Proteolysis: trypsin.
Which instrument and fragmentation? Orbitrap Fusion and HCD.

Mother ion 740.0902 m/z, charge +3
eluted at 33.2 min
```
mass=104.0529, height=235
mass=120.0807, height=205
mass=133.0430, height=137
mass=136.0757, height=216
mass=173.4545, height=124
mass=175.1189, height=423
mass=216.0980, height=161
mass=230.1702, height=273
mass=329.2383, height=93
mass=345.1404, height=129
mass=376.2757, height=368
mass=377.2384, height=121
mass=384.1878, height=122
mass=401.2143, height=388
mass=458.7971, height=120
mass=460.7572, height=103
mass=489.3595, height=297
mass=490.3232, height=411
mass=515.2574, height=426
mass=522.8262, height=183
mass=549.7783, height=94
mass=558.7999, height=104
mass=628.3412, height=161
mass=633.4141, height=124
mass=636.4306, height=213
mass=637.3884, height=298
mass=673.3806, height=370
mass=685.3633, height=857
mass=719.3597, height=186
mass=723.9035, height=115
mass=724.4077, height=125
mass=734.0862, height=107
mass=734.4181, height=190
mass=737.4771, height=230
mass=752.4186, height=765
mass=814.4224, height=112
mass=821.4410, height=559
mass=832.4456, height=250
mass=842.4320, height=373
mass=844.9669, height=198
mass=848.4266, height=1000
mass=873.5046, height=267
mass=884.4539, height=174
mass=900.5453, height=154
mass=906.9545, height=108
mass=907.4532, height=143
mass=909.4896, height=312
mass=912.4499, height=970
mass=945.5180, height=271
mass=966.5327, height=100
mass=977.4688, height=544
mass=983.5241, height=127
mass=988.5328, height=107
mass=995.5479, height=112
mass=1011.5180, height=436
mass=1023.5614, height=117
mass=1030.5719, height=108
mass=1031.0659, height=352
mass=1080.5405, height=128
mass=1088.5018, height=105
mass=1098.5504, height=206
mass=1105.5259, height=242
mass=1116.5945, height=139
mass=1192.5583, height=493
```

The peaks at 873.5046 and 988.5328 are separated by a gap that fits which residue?
For a gap of 115.0282, the match is aspartate (D), with residue mass 115.0269.

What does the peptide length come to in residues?
It has 14 residues.

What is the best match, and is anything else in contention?
[TMT6plex]-VTK[TMT6plex]EQWDTIEELIR - very strong, 99%

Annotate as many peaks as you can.
175.1189 [y(1)]; 873.5046 [y(7)]; 988.5328 [y(8)]; 945.5180 [y(13)²⁺]; 329.2383 [b(1)]; 458.7971 [b(4)²⁺]; 522.8262 [b(5)²⁺]; 673.3806 [b(7)²⁺]; 723.9035 [b(8)²⁺]; 844.9669 [b(10)²⁺]; 909.4896 [b(11)²⁺]; 734.0862 [parent-H2O³⁺]; 734.4181 [parent-NH3³⁺]; 230.1702 [tag ion]; 724.4077 [b(8)²⁺ iso1]

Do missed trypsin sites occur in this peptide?
Yes, 1: after K3.

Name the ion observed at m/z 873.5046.
The m/z 873.5046 peak is y(7), meaning the last 7 residues (TIEELIR), charge 1+.